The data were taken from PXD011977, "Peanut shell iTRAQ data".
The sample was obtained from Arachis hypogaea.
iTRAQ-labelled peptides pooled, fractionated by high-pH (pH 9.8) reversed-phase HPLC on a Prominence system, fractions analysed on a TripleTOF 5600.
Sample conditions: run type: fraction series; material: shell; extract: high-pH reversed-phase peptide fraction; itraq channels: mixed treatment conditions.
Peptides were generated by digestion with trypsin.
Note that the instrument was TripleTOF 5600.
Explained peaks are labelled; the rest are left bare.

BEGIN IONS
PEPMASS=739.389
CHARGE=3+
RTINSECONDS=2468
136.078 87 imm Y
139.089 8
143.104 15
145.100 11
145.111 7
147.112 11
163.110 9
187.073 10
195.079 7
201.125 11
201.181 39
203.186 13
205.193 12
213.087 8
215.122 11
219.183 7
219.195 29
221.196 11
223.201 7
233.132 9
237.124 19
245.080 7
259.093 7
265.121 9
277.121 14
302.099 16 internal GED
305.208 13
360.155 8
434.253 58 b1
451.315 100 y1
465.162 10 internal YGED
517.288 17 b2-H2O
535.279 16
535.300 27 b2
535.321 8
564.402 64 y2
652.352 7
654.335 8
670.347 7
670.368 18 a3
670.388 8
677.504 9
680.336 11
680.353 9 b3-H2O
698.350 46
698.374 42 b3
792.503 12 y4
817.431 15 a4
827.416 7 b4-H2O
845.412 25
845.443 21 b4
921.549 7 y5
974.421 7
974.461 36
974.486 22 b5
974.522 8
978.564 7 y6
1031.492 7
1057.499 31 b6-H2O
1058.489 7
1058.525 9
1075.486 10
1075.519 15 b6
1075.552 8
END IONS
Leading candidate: [iTRAQ8plex]-ETYFETYGEDLLK[iTRAQ8plex]
Confidence in the match: 0.99
Other contenders: nothing close
Mods: an iTRAQ 8-plex tag on the N-terminus and an iTRAQ 8-plex tag on K13 | Theoretical neutral mass: 2215.1510 Da | Matched intensity: 52% | Backbone bonds with an ion: 11 of 12 | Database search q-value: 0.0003 | Stretches of unproven order: D10-L11